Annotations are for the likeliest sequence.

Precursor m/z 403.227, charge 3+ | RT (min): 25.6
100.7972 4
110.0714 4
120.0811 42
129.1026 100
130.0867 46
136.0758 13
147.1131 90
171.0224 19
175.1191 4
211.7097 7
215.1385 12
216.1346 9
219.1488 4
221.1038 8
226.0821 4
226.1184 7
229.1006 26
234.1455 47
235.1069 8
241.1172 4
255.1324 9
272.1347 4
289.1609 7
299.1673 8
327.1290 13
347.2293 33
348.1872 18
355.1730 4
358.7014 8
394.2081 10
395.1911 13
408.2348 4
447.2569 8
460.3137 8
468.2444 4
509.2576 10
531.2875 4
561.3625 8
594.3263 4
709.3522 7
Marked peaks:
* 129.1026 = y1-H2O
* 147.1131 = y1
* 130.0867 = y1-NH3
* 120.0811 = immonium F
* 348.1872 = y3
* 447.2569 = y4
* 299.1673 = b5-NH3^2
* 709.3522 = y6
* 241.1172 = b2-NH3
* 531.2875 = b9^2
* 594.3263 = y5
Best hit: KELKDFVSNK
Posterior probability: 98%
Mods: none
Formula: C54H90N14O17
Calculated mass: 1206.6608 Da
Explained intensity: 51%
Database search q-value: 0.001
Protein: Glycine reductase complex component C subunit beta (Protein PC beta) (grdC, Q185M4)
Protein positions: 407-416
Protein's organism: Clostridioides difficile
Precursor neutral mass: 1206.659 Da
Residues whose order the peaks leave open: K1-K4, S8-N9

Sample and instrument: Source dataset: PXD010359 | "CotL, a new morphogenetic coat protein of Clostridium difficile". Sample origin: Clostridioides difficile 630. The protease used was trypsin. Mass spectrometer: Q Exactive HF. Fragmentation method: HCD.